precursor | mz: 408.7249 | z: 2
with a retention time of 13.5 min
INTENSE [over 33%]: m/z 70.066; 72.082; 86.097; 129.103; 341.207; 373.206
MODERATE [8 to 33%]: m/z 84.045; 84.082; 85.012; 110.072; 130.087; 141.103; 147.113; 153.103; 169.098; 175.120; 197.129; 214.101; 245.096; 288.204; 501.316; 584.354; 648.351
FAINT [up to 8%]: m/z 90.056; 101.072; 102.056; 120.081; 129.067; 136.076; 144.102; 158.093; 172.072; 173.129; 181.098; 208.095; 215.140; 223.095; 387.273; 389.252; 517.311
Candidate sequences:
1. APM(+15.99)NVLR: 99%
Modified residues: oxidation on M3 | Chemical formula: C34H61N11O10S | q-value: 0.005 | Protein match: Heptaheme protein (KsCSTR_28150, Q1Q0T8) | Position in protein: 168-174 | Protein's organism: Kuenenia stuttgartiensis | Measured neutral mass: 815.435 Da
Peak identities: 70.07 (imm. P), 72.08 (imm. V), 86.10 (imm. L/I), 141.10 (a2), 158.09 (y1-NH3), 169.10 (b2), 175.12 (y1), 245.10 (internal PM(+15.99)), 288.20 (y2), 341.21 (y6-CH4SO 2+), 373.21 (y6 2+), 387.27 (y3), 501.32 (y4), 584.35 (y5-CH4SO), 648.35 (y5)

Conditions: The study's record names Candidatus Kuenenia stuttgartensis and Candidatus Brocadia sapporoensis. The study characterises the surface-layer protein glycosylation of anammox bacteria, mainly Ca. Kuenenia stuttgartiensis, using a new untargeted glycoproteomics approach that bins glycan masses from high-resolution shotgun proteomics data. Enrichment culture biomass and a gel-isolated putative surface-layer protein of Ca. Brocadia sapporoensis were analysed. The protein sample was treated with trypsin for digestion. The spectra come from Q Exactive, and fragmentation was by HCD.